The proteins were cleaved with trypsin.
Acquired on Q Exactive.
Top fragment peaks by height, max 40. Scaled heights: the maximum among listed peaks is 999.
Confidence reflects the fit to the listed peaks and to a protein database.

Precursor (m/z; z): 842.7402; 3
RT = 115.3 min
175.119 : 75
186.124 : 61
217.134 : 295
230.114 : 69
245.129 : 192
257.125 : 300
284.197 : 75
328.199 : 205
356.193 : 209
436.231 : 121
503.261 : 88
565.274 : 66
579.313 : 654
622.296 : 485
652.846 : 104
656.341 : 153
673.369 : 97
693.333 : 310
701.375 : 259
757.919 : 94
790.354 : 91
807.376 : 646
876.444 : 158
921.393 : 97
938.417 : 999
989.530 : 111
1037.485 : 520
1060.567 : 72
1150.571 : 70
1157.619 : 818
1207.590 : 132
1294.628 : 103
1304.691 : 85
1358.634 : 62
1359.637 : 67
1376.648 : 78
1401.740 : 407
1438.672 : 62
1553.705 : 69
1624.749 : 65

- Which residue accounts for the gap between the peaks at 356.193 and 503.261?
  A difference of 147.068 is observed; it matches phenylalanine (F), residue mass 147.068.

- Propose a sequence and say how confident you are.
  AANVFGLTQADGSSGLVMNAGENFR
Assignment confidence: high, 99%

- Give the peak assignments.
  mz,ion
175.119,y1
230.114,internal TQ
257.125,b3
328.199,a4
356.193,b4
436.231,y3
503.261,b5
565.274,y4
622.296,y5
656.341,b7-NH3
673.369,b7
693.333,y6
790.354,y7-NH3
807.376,y7
921.393,y8-NH3
938.417,y8
1037.485,y9
1150.571,y10
1207.590,y11
1294.628,y12
1358.634,b15-H2O
1359.637,b15-H2O 13C
1376.648,b15
1438.672,y14
1553.705,y15
1624.749,y16
Apparently also in the isolation window: GLLPFPAINVNDSVTK/2 at m/z 842.97, with b3 284.197, y8 876.444, y9 989.530, y10 1060.567, y11 1157.619, y12 1304.691, y13 1401.740